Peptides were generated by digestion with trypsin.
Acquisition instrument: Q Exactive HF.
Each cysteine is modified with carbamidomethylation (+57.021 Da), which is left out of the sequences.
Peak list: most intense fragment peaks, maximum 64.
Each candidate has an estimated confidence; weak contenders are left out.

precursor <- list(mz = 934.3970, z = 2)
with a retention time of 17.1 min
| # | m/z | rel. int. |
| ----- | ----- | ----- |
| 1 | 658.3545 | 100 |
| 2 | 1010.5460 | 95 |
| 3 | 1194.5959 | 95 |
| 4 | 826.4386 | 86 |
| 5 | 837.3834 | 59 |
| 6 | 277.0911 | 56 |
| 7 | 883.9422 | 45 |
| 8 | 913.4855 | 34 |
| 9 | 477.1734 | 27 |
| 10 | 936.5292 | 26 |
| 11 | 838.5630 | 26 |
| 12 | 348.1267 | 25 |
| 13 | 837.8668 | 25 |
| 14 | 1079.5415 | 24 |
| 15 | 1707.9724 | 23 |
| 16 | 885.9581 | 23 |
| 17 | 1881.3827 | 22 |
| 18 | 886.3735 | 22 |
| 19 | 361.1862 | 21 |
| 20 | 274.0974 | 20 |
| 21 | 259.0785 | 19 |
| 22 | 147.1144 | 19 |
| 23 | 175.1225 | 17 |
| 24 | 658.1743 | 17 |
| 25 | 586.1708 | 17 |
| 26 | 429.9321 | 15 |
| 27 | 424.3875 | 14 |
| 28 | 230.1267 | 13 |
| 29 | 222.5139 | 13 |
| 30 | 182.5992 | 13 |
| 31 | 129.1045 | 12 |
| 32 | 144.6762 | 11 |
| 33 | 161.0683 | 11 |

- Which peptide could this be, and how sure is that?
  M[Oxidation]EAEVDS[Phospho]PSPAPSLGER (firm)

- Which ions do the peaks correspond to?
  175.12 y1; 361.19 y3; 658.35 y6; 826.44 y8; 913.49 y9; 1010.55 y10; 277.09 b2; 348.13 b3; 477.17 b4; 1079.54 y11-H3PO4; 1194.60 y12-H3PO4; 259.08 b2-H2O

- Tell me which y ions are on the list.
  y1, y3, y6, y8, y9 and y10.

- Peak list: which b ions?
  b2, b3 and b4.